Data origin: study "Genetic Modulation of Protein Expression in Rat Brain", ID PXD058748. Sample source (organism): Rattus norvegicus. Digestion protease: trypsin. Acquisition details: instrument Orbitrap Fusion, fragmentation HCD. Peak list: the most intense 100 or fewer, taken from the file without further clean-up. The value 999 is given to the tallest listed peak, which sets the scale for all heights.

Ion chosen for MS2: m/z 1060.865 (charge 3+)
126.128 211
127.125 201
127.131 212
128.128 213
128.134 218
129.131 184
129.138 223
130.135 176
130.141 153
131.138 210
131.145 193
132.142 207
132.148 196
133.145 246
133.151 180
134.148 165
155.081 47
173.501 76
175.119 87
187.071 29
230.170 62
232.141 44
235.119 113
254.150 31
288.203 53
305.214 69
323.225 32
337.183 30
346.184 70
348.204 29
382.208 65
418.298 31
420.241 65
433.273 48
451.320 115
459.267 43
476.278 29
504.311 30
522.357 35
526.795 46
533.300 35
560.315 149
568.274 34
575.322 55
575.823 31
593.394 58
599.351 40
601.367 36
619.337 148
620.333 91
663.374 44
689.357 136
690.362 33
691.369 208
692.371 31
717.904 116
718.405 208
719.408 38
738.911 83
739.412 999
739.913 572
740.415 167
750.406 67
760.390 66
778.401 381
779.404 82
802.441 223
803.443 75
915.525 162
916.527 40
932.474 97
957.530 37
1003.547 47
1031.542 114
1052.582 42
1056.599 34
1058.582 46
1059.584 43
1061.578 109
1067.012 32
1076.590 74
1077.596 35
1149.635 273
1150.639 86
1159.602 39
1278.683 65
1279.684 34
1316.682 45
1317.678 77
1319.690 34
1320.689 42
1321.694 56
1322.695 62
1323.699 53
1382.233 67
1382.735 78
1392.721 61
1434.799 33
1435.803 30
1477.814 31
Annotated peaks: 175.12 (y1 +R); 232.14 (y2 +G); 346.18 (y3 +N); 459.27 (y4 +I); 560.32 (y5 +T); 689.36 (y6 +E); 802.44 (y7 +L); 915.53 (y8 +L); 1052.58 (y9 +H); 526.80 (y9^2); 1149.64 (y10 +P); 575.32 (y10^2); 1278.68 (y11 +E); 1392.72 (y12 +N); 476.28 (b2 +(+304.21)-GN); 533.30 (b3 +G); 691.37 (b5 +SA); 778.40 (b6 +S); 932.47 (b8 +PG); 1031.54 (b9 +V); 1159.60 (b10 +Q); 1067.01 (y20-NH3^2); 760.39 (b6-H2O); 663.37 (a5); 750.41 (a6); 1003.55 (a9); 254.15 (int(PGV)); 348.20 (int(PHL)); 382.21 (int(PGVQ)); 568.27 (int(PGVQGE)); 305.21 (cleaved tag); 126.13 (tag reporter); 127.13 (tag reporter); 127.13 (tag reporter); 128.13 (tag reporter); 128.13 (tag reporter); 129.13 (tag reporter); 129.14 (tag reporter); 130.14 (tag reporter); 130.14 (tag reporter); 131.14 (tag reporter); 131.15 (tag reporter); 132.14 (tag reporter); 132.15 (tag reporter); 133.15 (tag reporter); 133.15 (tag reporter); 134.15 (tag reporter); 575.82 (y10^2 13C); 690.36 (y6 13C); 692.37 (b5 13C); 779.40 (b6 13C); 803.44 (y7 13C); 916.53 (y8 13C); 1150.64 (y10 13C); 1279.68 (y11 13C)
Hits:
1. (+304.21)-GNGSASPGVQGEGEGSLNEPHLLETINGR (99%)
PTMs: a TMTpro tag on the N-terminus
Intensity explained: 60%
Cleavages seen: 19 of 28
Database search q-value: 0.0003